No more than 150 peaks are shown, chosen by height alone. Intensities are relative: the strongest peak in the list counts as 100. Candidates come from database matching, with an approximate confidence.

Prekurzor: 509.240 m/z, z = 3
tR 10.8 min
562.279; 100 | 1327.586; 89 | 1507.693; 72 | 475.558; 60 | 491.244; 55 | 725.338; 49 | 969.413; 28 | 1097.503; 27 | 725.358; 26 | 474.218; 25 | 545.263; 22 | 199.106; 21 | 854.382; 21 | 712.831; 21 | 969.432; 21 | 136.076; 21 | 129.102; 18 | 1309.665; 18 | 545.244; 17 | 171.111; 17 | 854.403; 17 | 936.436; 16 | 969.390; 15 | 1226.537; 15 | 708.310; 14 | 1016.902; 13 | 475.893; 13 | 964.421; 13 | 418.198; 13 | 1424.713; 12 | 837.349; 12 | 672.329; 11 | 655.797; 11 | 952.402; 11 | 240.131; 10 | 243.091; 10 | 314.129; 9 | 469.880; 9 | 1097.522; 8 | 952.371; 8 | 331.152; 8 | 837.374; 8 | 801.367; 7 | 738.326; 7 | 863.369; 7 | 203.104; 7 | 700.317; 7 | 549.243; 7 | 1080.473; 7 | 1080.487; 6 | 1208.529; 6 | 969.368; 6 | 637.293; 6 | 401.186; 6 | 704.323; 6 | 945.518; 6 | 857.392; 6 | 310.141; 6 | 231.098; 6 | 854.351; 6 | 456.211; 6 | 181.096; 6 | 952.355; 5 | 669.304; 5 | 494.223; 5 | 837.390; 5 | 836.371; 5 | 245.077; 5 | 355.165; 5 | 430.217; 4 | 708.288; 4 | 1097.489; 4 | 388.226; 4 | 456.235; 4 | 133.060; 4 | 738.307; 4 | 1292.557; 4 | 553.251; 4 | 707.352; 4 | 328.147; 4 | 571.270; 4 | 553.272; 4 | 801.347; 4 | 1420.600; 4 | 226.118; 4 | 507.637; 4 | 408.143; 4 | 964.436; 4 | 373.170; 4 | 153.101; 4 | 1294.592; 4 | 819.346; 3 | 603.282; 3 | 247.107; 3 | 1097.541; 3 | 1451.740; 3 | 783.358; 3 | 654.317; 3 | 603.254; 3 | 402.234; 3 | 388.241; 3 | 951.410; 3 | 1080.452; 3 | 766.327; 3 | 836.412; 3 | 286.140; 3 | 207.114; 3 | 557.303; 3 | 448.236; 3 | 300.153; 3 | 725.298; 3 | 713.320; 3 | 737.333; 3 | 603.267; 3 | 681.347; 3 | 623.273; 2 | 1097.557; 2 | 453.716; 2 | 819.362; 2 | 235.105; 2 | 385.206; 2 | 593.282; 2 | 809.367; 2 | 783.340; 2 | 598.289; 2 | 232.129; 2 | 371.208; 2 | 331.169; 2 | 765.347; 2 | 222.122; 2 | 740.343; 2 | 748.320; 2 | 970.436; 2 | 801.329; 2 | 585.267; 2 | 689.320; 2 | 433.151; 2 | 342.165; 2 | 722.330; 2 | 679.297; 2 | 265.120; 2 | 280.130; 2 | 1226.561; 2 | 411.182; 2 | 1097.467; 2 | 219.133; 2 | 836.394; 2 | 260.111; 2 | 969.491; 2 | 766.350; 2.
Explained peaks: 133.060 is y1 | 232.129 is y2 | 388.226 is y3 | 491.244 is y4 | 562.279 is y5 | 725.338 is y6 | 854.382 is y7 | 969.413 is y8 | 1097.503 is y9 | 549.243 is y9++ | 1226.537 is y10 | 1327.586 is y11 | 712.831 is y12++ | 475.558 is y12+++ | 199.106 is b2 | 300.153 is b3 | 557.303 is b5 | 672.329 is b6 | 801.367 is b7 | 401.186 is b7++ | 964.421 is b8 | 1294.592 is b11 | 371.208 is y3-NH3 | 474.218 is y4-NH3 | 545.244 is y5-NH3 | 708.310 is y6-NH3 | 836.371 is y7-H2O | 837.349 is y7-NH3 | 951.410 is y8-H2O | 952.371 is y8-NH3 | 1080.473 is y9-NH3 | 1208.529 is y10-H2O | 655.797 is y11-NH3++ | 704.323 is y12-NH3++ | 181.096 is b2-H2O | 411.182 is b4-H2O | 654.317 is b6-H2O | 328.147 is b6-NH3++ | 783.358 is b7-H2O | 171.111 is a2 | 936.436 is a8 | 203.104 is int(TE-CO) | 207.114 is int(YA-CO) | 231.098 is int(TE) | 235.105 is int(YA) | 245.077 is int(DE) | 331.152 is int(ACR) | 355.165 is int(EKD-H2O) | 373.170 is int(EKD) | 408.143 is int(DEY) | 430.217 is int(ACRV) | 494.223 is int(YACR) | 571.270 is int(PTEKD) | 700.317 is int(PTEKDE) | 136.076 is immonium Y | 475.893 is y12+++ isotope
Rank 1: TPTEKDEYACRVN, firm
Molecular formula: C63H100N18O24S
Protein: Beta-2-microglobulin (B2M, P61769)
Neutral mass: 1524.698 Da
Residues the ladder does not order: none

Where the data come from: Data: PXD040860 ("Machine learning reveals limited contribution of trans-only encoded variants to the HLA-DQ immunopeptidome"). Organism of origin: Homo sapiens. Recorded for this sample: run type: fraction series; strain: IHW09075; material: HLA-homozygous B lymphoblastoid cells; medium: RPMI with 15% fetal bovine serum and sodium pyruvate; extract: HLA-DQ-bound peptides (SPVL3 antibody affinity eluate); fraction: RP-HPLC fraction 17. Sample preparation did not include digestion with a protease. Tandem mass spectra were obtained on TripleTOF 5600.